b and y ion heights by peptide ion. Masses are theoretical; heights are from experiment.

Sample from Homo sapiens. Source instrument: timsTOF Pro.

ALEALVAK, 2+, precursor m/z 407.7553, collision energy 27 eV
218.150 170 y2
314.171 302 b3
317.218 456 y3
385.208 730 b4
430.302 340 y4
501.340 483 y5
630.382 999 y6
743.466 384 y7

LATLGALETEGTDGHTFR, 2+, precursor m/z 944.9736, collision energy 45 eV
286.176 465 b3
399.260 520 b4
423.235 500 y3
456.282 652 b5
527.319 506 b6
560.294 513 y4
617.315 423 y5
640.403 666 b7
732.342 416 y6
769.445 618 b8
833.390 506 y7
870.493 375 b9
890.411 902 y8
1019.454 763 y9
1120.502 361 y10
1157.605 999 b12
1249.544 319 y11
1362.628 389 y12
1433.666 132 y13
1466.712 173 b15
1490.687 389 y14

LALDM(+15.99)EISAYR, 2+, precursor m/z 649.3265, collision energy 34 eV
338.182 486 y2
409.219 742 y3
496.251 999 y4
609.336 305 y5
738.378 265 y6
802.401 358 b7
885.413 460 y7
1000.440 517 y8
1113.525 469 y9
1184.562 199 y10

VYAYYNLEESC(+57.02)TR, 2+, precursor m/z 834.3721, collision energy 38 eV
263.139 507 b2
334.176 550 b3
436.197 314 y3
497.239 478 b4
523.229 999 y4
652.272 811 y5
660.303 415 b5
781.315 540 y6
887.430 569 b7
894.399 840 y7
1008.441 709 y8
1145.515 434 b9
1171.505 589 y9
1334.568 179 y10
1405.605 179 y11
1568.669 309 y12

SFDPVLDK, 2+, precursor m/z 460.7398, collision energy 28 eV
262.140 503 y2
375.224 845 y3
474.292 699 y4
571.345 869 y5
659.340 999 b6
686.372 528 y6

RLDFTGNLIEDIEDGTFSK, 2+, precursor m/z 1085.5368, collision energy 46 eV
234.145 749 y2
381.213 990 y3
539.282 455 y5
633.336 999 b5
654.309 749 y6
783.352 714 y7
804.400 392 b7
896.436 696 y8
917.484 339 b8
1030.568 205 b9
1159.611 80 b10

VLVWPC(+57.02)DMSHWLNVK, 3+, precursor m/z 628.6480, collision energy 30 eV
473.308 427 y4
659.388 186 y5
693.818 523 y11(2+)
786.858 696 y12(2+)
869.416 186 b14(2+)
870.418 723 b7
892.934 999 y14(2+)
1014.519 276 y8
1129.546 441 y9
1386.629 331 y11

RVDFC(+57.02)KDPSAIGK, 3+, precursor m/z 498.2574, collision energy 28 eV
317.218 451 y3
371.204 788 b3
388.255 860 y4
403.703 554 b6(2+)
461.216 680 b7(2+)
475.287 397 y5
518.272 788 b4
553.258 54 b9(2+)
572.340 746 y6
588.777 999 b10(2+)
678.303 680 b5
687.367 548 y7
806.398 265 b6
815.462 686 y8
921.425 578 b7
975.493 777 y9

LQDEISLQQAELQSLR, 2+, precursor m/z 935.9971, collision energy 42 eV
288.203 286 y2
357.177 999 b3
486.219 455 b4
599.304 370 b5
616.378 449 y5
686.336 421 b6
745.420 561 y6
799.420 488 b7
816.457 376 y7
927.478 455 b8
944.516 123 y8
1055.537 303 b9
1072.575 62 y9
1272.691 337 y11

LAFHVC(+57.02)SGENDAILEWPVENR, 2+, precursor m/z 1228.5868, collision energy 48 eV
469.256 999 b4
568.324 601 b5
800.405 913 y6
872.408 763 b8
929.448 881 y7
1001.451 559 b9
1226.653 387 y10
1414.642 859 b13

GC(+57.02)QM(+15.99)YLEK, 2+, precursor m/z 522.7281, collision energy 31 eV
276.155 999 y2
346.118 361 b3
389.239 541 y3
699.338 465 y5
827.397 444 y6